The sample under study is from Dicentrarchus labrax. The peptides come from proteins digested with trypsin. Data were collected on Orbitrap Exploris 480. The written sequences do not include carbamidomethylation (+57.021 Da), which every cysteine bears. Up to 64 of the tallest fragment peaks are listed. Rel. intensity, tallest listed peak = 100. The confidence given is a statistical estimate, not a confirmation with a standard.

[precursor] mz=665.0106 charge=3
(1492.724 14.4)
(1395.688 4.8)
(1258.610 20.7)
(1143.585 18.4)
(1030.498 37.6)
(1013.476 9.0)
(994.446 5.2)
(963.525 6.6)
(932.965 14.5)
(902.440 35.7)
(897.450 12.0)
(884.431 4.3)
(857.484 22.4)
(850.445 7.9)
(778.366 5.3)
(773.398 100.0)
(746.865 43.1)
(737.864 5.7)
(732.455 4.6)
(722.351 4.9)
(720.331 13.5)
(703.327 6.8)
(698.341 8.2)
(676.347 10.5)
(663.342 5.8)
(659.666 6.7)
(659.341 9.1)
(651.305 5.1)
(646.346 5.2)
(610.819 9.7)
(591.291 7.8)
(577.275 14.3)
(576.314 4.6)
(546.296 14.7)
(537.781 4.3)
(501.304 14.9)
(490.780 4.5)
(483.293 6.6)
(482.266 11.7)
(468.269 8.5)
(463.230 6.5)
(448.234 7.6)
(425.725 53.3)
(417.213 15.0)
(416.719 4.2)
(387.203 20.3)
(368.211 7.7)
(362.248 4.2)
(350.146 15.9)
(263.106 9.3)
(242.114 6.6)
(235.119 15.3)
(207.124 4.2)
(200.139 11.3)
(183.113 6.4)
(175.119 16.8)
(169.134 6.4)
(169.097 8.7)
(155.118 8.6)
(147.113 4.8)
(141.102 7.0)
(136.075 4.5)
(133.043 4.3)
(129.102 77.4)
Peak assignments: 175.119 y(1) +R, 448.234 y(3) +CL, 577.275 y(4) +E, 676.347 y(5) +V, 773.398 y(6) +P, 387.203 y(6)++, 902.440 y(7) +E, 1030.498 y(8) +Q, 1143.585 y(9) +I, 1258.610 y(10) +D, 698.341 y(11)++ +H, 1492.724 y(12) +P, 746.865 y(12)++, 897.450 y(15)++ +TSI, 932.965 y(16)++ +A, 200.139 b(2) +KA, 501.304 b(5) +TSI, 368.211 b(7)++ +PH, 850.445 b(8) +D, 425.725 b(8)++, 963.525 b(9) +I, 482.266 b(9)++, 546.296 b(10)++ +Q, 610.819 b(11)++ +E, 659.341 b(12)++ +P, 884.431 y(7)-H2O, 1013.476 y(8)-NH3, 737.864 y(12)-H2O++, 183.113 b(2)-NH3, 483.293 b(5)-H2O, 416.719 b(8)-H2O++, 417.213 b(8)-NH3++, 537.781 b(10)-NH3++, 207.124 internal PH-CO, 235.119 internal PH, 350.146 internal PHD, 463.230 internal IPHD, 591.291 internal PHDIQ, 720.331 internal PHDIQE, 133.043 imm. C(cam)
Suggested sequence: KATSIPHDIQEPVECLR (almost certain, 99%)
Modified residues: only the fixed ones
Formula: C85H141N25O28S
Theoretical neutral mass: 1992.0099 Da
Mass error: +0.1 ppm
Intensity explained: 74%
Cleavages seen: 13 of 16
Protein match: Alpha-2-macroglobulin (LOC127362163, A0A8P4KEH9)
Residues: 637-653
Taxon: Dicentrarchus labrax
Residues the ladder does not order: T3-I5, C15-L16